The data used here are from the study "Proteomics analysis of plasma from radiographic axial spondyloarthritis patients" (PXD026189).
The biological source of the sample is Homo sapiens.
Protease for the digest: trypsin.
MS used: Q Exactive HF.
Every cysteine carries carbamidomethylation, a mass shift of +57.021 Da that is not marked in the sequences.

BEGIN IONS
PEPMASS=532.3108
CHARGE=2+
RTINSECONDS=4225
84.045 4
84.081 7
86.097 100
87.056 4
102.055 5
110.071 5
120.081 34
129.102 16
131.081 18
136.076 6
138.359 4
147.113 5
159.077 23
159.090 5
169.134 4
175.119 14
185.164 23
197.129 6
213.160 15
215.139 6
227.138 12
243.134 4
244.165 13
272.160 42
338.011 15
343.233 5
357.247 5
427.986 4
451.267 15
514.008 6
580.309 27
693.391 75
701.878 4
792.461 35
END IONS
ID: SALVLQ(deam)YLR (0.99)
Elemental formula: C49H82N12O14
Backbone bonds with an ion: 6 of 8
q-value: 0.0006
Protein: Coagulation factor IX (F9, P00740)
Protein positions: 365-373
Taxon: Homo sapiens
Measured neutral mass: 1062.607 Da
Residues whose order the peaks leave open: S1-A2, Y7-L8
Annotated peaks: 86.097 (Imm-L/I); 131.081 (a(2)); 136.076 (Imm-Y); 159.077 (b(2)); 175.119 (y(1)); 185.164 (internal-LV-CO); 213.160 (internal-LV); 215.139 (internal-LQ(deam)-CO); 243.134 (internal-LQ(deam)); 244.165 (a(3)); 272.160 (b(3)); 451.267 (y(3)); 580.309 (y(4)); 693.391 (y(5)); 792.461 (y(6))